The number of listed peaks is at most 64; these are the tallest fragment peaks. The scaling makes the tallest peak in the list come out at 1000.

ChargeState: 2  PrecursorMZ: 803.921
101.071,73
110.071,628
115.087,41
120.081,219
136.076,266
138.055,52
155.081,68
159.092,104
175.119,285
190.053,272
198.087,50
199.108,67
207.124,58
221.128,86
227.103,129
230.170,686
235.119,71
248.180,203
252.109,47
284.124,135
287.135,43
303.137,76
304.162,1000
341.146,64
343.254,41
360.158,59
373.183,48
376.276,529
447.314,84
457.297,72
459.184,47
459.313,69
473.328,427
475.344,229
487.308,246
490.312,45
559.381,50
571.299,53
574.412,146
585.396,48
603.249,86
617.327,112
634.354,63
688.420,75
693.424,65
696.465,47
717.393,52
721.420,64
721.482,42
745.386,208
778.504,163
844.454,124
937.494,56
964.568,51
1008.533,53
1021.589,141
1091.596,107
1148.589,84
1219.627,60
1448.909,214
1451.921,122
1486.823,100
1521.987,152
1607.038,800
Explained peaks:
376.276 y1
475.344 y2
574.412 y3
721.482 y4
778.504 y5
964.568 y7
1021.589 y8
190.053 b1
303.137 b2
360.158 b3
120.081 imm F
230.170 cleaved tag
Candidate: (ac)-M(ox)LGPEGGEGFVVK(tmt) - 99%
Intensity explained: 26%
Species: Homo sapiens
Observed mass: 1605.827 Da
Order taken from the database: P4-E5, G7-E8

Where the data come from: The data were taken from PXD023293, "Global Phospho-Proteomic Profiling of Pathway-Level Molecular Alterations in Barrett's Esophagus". Organism: Homo sapiens. The sample: material: esophageal biopsy; multiplexed: Barrett's esophagus, paired adjacent normal and non-Barrett's control biopsies. Cleavage enzyme: trypsin. Recorded on Q Exactive HF-X. Processing: isotope clusters collapsed and converted to charge 1; other peaks left as measured.